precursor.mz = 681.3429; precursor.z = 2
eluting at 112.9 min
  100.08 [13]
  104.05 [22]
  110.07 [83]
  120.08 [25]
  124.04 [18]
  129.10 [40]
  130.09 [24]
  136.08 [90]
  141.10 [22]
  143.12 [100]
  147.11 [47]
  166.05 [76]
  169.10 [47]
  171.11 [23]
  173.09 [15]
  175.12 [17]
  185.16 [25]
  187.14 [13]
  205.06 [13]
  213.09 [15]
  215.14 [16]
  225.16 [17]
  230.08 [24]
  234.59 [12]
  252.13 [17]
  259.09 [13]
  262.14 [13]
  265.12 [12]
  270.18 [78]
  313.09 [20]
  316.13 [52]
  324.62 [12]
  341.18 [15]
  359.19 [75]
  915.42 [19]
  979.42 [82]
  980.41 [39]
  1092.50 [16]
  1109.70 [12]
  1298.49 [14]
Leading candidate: GIVIGEGM[+15.9949]VMPDK, 60%; else GIVIGEGMVM[+15.9949]PDK, 40%
Protein's organism: Helicobacter pylori | Measured neutral mass: 1360.671 Da
Ion assignments, assuming the first:
| m/z | ion |
|---|---|
| 104.05 | imm. M |
| 129.10 | y1-H2O+ |
| 130.09 | y1-NH3+ |
| 143.12 | a2+ |
| 147.11 | y1+ |
| 171.11 | b2+ |
| 262.14 | y2+ |
| 270.18 | b3+ |
| 341.18 | y3-H2O+ |
| 359.19 | y3+ |
| 915.42 | y9-CH4SO+ |
| 979.42 | y9+ |
| 1092.50 | y10+ |

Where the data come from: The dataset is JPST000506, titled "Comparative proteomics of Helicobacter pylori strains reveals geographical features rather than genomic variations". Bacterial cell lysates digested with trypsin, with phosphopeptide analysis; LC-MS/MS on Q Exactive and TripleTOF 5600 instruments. The sample: organism: Helicobacter pylori. Proteins were subjected to digestion with trypsin.